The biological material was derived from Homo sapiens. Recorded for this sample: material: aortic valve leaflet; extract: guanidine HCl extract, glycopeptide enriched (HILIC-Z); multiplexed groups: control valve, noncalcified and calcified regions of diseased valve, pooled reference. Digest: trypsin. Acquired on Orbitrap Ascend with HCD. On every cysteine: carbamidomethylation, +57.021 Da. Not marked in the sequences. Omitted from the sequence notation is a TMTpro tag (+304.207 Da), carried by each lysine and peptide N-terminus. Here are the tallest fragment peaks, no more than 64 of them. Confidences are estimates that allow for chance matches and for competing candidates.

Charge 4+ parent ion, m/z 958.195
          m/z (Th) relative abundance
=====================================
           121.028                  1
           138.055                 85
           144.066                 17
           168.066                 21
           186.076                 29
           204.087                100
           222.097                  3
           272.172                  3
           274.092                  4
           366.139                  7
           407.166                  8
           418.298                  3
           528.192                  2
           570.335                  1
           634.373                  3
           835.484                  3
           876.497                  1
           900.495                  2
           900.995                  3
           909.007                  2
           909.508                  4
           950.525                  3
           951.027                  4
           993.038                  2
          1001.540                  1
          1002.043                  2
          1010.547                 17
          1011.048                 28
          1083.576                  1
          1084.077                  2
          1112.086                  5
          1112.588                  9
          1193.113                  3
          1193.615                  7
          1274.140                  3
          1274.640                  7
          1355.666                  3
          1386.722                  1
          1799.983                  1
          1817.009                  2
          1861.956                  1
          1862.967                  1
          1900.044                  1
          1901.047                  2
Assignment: ITDIEN[+2012.7454]GSLANIPR (confidence 90%)
Formula: C150[13C]7H262N26[15N]2O80
Intensity explained: 88%
Backbone bonds with an ion: 5 of 13
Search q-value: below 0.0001
Source protein: Asporin (ASPN, Q9BXN1)
Location: 277-290
Residues the ladder does not order: T2-D3, I4-E5, N6-L9, A10-I12, P13-R14
Assignments: 138.055 oxonium HexNAc fragment; 144.066 oxonium HexNAc fragment; 168.066 oxonium HexNAc-2H2O; 186.076 oxonium HexNAc-H2O; 204.087 oxonium HexNAc; 272.172 y2+; 366.139 oxonium HexHexNAc; 418.298 b1+; 528.192 oxonium Hex2HexNAc; 570.335 y5+; 634.373 b3+; 876.497 b5+; 909.007 Y0++; 909.508 Y0++ 13C; 1010.547 Y1++; 1011.048 Y1++ 13C; 1083.576 Y1+Fuc++; 1084.077 Y1+Fuc++ 13C; 1112.086 Y2++; 1112.588 Y2++ 13C; 1193.113 Y3++; 1193.615 Y3++ 13C; 1274.140 Y4++; 1274.640 Y4++ 13C; 1817.009 Y0+